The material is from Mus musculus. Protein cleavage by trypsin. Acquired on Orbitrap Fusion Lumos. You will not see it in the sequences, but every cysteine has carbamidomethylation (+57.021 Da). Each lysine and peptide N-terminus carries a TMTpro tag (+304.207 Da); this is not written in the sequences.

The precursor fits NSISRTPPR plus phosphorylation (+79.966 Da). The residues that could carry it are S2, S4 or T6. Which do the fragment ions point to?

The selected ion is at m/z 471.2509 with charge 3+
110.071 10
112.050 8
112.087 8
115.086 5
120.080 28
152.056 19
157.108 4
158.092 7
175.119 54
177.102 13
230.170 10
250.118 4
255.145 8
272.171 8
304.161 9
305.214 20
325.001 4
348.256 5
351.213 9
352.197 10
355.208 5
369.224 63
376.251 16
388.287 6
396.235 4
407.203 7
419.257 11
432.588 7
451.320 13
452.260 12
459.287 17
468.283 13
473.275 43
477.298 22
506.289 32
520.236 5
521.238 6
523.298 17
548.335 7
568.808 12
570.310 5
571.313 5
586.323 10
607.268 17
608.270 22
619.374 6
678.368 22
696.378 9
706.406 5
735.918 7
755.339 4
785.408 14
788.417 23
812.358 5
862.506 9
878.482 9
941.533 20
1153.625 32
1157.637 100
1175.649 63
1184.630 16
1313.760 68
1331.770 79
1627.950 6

The modified residue is T6: NSISRT(ph)PPR. Fits T6, not S4: b4 at 706.406 and b5 at 862.506. The evidence from b2 at 506.289, b3 at 619.374 and b5 at 862.506 fits T6 and not S2.

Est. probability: 99%
Peak assignments: 175.119 (y1), 272.171 (y2), 369.224 (y3), 419.257 (b1), 506.289 (b2), 619.374 (b3), 706.406 (b4), 862.506 (b5), 157.108 (y1-H2O), 158.092 (y1-NH3), 255.145 (y2-NH3), 351.213 (y3-H2O), 352.197 (y3-NH3), 452.260 (y4-H3PO4), 473.275 (b6-H3PO4 2+), 112.087 (immonium R-NH3), 305.214 (intact tag)